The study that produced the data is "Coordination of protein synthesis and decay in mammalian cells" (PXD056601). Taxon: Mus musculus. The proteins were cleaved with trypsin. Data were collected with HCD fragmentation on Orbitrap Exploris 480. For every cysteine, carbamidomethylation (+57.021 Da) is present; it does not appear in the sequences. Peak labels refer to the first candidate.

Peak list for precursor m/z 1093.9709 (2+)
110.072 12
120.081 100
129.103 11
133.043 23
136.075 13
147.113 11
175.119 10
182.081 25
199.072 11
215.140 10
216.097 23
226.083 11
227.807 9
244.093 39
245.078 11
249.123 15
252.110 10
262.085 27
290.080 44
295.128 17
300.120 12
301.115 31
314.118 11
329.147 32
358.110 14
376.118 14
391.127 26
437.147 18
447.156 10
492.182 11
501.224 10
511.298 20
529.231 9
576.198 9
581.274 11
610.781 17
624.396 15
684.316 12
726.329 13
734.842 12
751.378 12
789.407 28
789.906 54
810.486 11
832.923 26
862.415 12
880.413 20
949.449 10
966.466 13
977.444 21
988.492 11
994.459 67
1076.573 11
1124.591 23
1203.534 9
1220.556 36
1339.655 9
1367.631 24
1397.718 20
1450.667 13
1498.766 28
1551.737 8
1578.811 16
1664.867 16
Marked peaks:
y1 +Y	182.081
y2 +F	329.147
b2 +NE	244.093
b3 +G	301.115
b5 +ID	529.231
b8 +LTH	880.413
b9 +N	994.459
b11 +PE	1220.556
b11^2	610.781
b12 +F	1367.631
b12^2	684.316
b13^2 +T	734.842
b2-H2O	226.083
b7-NH3	726.329
b8-H2O	862.415
b9-NH3	977.444
b11-NH3	1203.534
b13-H2O	1450.667
a2	216.097
a9	966.466
internal LT	215.140
internal FT	249.123
internal HN	252.110
internal TC	262.085
internal CE	290.080
internal TCE	391.127
internal CEF	437.147
immonium H	110.072
immonium F	120.081
immonium C(cam)	133.043
immonium Y	136.075
Best candidate: NEGIDLTHNPEFTTCEFY (confidence 99%)
Elemental formula: C96H135N23O34S
Precursor mass error: +0.5 ppm
Share of listed intensity explained: 59%
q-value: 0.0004
From protein: Lysine--tRNA ligase (Kars1, Q99MN1)
Species: Mus musculus
Observed mass: 2185.927 Da
Order not shown by the fragments: N1-E2, I4-D5, L6-H8, P10-E11, T14-E16